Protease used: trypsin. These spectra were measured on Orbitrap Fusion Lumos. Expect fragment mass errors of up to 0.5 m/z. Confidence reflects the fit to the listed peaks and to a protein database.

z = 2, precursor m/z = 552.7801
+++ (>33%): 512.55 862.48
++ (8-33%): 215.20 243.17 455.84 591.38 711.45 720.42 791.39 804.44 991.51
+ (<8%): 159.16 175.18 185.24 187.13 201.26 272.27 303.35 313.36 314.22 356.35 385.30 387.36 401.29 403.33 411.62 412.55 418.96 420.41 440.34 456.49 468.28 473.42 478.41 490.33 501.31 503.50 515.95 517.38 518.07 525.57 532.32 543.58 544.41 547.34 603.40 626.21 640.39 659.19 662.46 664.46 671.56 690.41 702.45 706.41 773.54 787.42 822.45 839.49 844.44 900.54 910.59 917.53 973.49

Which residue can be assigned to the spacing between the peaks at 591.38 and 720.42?
A residue mass of 129.04, that of glutamate (E), matches the observed gap of 129.04.

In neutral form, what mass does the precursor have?
It comes to 1103.546 Da, via (m/z − 1.00728) × 2.

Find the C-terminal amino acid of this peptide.
Arginine, i.e. R.

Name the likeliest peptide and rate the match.
1) IEAAETSVER [confident]

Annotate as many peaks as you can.
y8 = 862.48; y7 = 791.39; y9 = 991.51; y6 = 720.42; b2 = 243.17; y5 = 591.38; a2 = 215.20; b3 = 314.22; y4 = 490.33; y9-H2O = 973.49; y8-H2O = 844.44; y1 = 175.18

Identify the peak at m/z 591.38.
The peak at m/z 591.38 is assigned to y5, which represents the last 5 residues (TSVER), charge 1+.

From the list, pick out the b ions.
b2 and b3.